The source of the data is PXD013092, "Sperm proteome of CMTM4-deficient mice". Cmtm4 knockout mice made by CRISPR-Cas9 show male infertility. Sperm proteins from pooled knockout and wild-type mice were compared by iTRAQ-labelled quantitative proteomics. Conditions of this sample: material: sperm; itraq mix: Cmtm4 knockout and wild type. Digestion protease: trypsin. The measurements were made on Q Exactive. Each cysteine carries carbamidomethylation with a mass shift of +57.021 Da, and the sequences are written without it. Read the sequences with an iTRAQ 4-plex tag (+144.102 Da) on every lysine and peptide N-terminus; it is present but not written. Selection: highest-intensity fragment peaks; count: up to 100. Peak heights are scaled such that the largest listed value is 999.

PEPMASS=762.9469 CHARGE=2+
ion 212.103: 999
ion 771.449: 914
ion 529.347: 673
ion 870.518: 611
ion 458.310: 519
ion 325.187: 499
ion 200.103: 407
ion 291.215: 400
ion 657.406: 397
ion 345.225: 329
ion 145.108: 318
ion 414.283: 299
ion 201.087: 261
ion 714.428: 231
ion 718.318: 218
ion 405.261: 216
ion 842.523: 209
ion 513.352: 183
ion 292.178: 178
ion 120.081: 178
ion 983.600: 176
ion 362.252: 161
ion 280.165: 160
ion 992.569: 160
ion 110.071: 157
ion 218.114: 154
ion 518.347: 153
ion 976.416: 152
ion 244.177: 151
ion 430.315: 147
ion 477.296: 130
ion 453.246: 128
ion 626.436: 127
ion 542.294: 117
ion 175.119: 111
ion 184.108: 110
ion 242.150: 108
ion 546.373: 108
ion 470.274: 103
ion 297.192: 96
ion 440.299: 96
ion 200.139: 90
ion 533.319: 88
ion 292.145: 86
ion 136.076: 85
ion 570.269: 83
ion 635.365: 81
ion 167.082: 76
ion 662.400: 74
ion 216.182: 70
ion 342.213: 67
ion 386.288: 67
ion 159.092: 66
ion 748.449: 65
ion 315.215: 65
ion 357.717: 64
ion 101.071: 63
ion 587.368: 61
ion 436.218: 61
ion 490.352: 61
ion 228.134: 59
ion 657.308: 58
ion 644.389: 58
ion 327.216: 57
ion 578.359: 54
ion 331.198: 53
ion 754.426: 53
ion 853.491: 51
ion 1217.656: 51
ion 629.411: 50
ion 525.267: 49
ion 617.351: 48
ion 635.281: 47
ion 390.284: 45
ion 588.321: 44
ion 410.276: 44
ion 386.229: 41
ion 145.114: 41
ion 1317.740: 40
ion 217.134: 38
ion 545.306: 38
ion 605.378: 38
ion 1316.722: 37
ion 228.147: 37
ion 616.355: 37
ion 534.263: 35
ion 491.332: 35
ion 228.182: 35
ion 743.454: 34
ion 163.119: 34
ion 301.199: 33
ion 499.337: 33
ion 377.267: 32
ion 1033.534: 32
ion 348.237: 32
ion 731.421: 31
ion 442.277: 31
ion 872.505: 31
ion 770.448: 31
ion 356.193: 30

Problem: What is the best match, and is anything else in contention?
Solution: VTIAQGGVLPNIQA (high, 99%)

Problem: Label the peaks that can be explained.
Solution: 101.071 = immonium Q | 145.108 = cleaved tag | 200.103 = y2-H2O | 201.087 = y2-NH3 | 216.182 = a1 | 218.114 = y2 | 244.177 = b1 | 325.187 = int(LPN) | 327.216 = b2-H2O | 331.198 = y3 | 345.225 = b2 | 356.193 = int(NIQ) | 430.315 = a3 | 440.299 = b3-H2O | 453.246 = int(PNIQ) | 458.310 = b3 | 525.267 = y5-NH3 | 529.347 = b4 | 542.294 = y5 | 629.411 = a5 | 657.406 = b5 | 714.428 = b6 | 743.454 = a7 | 771.449 = b7 | 842.523 = a8 | 853.491 = b8-NH3 | 870.518 = b8 | 983.600 = b9

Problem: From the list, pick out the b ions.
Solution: b1, b2, b3, b4, b5, b6, b7, b8 and b9.

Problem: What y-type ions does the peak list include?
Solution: y2, y3 and y5.